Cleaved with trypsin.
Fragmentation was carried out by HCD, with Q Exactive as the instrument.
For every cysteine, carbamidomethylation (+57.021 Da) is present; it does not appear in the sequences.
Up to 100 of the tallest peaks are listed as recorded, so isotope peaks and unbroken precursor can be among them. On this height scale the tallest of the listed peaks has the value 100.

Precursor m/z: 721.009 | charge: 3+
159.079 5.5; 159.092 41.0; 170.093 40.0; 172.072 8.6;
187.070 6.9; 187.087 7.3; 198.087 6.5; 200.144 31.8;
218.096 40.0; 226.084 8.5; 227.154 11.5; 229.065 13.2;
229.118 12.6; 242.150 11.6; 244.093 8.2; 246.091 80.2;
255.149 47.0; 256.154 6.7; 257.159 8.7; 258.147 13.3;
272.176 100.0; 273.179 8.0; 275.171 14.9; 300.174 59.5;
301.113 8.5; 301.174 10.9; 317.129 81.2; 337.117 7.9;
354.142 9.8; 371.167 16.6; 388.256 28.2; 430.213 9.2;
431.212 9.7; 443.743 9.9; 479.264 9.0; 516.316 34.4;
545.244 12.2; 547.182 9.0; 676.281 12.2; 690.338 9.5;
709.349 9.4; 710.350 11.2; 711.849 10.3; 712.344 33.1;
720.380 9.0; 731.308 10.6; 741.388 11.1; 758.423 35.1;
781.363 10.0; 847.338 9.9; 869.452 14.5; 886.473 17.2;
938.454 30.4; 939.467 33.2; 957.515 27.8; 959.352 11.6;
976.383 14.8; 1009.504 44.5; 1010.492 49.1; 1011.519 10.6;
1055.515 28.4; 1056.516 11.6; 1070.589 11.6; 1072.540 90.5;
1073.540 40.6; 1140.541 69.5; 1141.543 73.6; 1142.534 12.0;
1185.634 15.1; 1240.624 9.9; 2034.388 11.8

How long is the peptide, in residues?
The peptide is 19 residues long.

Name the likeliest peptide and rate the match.
NMALDMGNEIDAQNQQIQK (confidence 99%)

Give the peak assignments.
275.17: y2; 388.26: y3; 516.32: y4; 758.42: y6; 886.47: y7; 443.74: y7++; 957.52: y8; 479.26: y8++; 1072.54: y9; 1185.63: y10; 246.09: b2; 317.13: b3; 430.21: b4; 545.24: b5; 676.28: b6; 847.34: b8; 976.38: b9; 258.15: y2-NH3; 741.39: y6-NH3; 869.45: y7-NH3; 1055.52: y9-NH3; 229.07: b2-NH3; 959.35: b9-NH3; 218.10: a2; 172.07: int. GN; 187.07: int. DA; 226.08: int. NE-H2O; 229.12: int. LD; 242.15: int. QI; 244.09: int. NE; 301.11: int. GNE; 371.17: int. QNQ; 1056.52: y9-NH3 iso1; 1073.54: y9 iso1

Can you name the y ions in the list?
y2, y3, y4, y6, y7, y8, y9 and y10.

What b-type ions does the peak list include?
b2, b3, b4, b5, b6, b8 and b9.